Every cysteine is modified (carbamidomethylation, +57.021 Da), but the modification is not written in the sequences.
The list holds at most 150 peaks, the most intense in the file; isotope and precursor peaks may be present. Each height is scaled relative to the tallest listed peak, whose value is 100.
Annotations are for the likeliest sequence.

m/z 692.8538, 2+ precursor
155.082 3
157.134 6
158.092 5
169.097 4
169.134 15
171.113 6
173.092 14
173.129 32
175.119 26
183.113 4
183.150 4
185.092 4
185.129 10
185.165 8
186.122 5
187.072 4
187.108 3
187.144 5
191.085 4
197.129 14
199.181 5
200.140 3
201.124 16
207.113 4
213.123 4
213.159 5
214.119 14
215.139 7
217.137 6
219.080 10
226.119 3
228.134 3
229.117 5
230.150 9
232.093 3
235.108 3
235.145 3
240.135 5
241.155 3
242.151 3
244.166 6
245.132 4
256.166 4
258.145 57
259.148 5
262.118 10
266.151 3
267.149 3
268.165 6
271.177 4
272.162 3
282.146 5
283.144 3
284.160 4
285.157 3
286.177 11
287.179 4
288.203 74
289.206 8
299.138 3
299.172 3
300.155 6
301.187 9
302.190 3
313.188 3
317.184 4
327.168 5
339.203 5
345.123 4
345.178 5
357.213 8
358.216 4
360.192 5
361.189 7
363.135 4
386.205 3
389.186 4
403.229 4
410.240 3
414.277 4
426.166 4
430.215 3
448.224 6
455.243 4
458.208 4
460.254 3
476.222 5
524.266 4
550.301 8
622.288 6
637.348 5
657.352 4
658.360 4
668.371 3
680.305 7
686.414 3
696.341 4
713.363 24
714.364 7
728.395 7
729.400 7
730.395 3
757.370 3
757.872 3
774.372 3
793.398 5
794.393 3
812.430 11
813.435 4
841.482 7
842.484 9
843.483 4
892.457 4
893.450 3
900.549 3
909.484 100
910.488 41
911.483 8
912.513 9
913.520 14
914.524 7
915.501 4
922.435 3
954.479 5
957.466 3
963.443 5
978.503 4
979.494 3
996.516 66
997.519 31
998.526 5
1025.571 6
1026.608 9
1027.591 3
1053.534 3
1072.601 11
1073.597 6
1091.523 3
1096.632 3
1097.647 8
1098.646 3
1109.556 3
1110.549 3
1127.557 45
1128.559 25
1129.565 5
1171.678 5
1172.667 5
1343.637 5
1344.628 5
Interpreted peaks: 175.119 -> y1, 288.203 -> y2, 403.229 -> y3, 550.301 -> y4, 713.363 -> y5, 812.430 -> y6, 909.484 -> y7, 455.243 -> y7++, 996.516 -> y8, 1127.557 -> y9, 258.145 -> b3, 389.186 -> b4, 476.222 -> b5, 158.092 -> y1-NH3, 271.177 -> y2-NH3, 386.205 -> y3-NH3, 696.341 -> y5-NH3, 892.457 -> y7-NH3, 978.503 -> y8-H2O, 979.494 -> y8-NH3, 1109.556 -> y9-H2O, 240.135 -> b3-H2O, 458.208 -> b5-H2O, 230.150 -> a3, 361.189 -> a4, 448.224 -> a5, 169.134 -> PV-CO internal, 171.113 -> GI internal, 185.092 -> SP internal, 191.085 -> MS-CO internal, 197.129 -> PV internal, 201.124 -> DL-CO internal, 217.137 -> IM-CO internal, 219.080 -> MS internal, 229.117 -> DL internal, 245.132 -> IM internal, 266.151 -> SPV-H2O internal, 284.160 -> SPV internal, 360.192 -> PVY internal, 426.166 -> YFD internal, 622.288 -> PVYFD internal, 259.148 -> b3 13C, 289.206 -> y2 13C, 714.364 -> y5 13C, 813.435 -> y6 13C, 910.488 -> y7 13C, 911.483 -> y7 13C2, 997.519 -> y8 13C, 998.526 -> y8 13C2, 1128.559 -> y9 13C, 1129.565 -> y9 13C2
Shortlist:
  SGIMSPVYFDLR [99%]
Formula: C63H97N15O18S | Error: +5.3 ppm | Share of listed intensity explained: 58% | Cleavages seen: 9 of 11 | Observed mass: 1383.693 Da

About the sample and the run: Proteins were cut into peptides with trypsin. Measured on Q Exactive.